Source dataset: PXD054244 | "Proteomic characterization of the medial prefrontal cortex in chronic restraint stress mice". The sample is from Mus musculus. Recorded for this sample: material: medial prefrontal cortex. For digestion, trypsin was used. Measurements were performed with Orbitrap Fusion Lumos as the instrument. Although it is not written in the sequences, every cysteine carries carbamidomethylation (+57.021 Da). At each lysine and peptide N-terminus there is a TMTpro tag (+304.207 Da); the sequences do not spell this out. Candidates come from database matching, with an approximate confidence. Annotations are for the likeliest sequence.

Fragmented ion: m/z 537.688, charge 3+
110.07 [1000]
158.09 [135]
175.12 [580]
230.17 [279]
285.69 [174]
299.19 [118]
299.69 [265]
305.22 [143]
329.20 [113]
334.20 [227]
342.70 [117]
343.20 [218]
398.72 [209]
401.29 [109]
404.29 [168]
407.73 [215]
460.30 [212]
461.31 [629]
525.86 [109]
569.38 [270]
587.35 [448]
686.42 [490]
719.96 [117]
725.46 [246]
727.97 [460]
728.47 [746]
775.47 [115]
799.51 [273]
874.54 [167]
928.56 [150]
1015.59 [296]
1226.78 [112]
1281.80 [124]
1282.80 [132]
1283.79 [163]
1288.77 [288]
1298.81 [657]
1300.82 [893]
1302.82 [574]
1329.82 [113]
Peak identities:
175.12	y1 +R
775.47	y7
874.54	y8 +V
525.86	b4++
569.38	b5++ +S
158.09	y1-NH3
329.20	y6-NH3++
305.22	intact tag
Shortlist:
1. KVTLSVLSR (90%)
Formula: C60[13C]14H133N15[15N]4O19; Calculated monoisotopic mass: 1610.0376 Da; Share of listed intensity explained: 14%; Bonds covered: 5 of 8; Order not shown by the fragments: T3-L4, V6-S8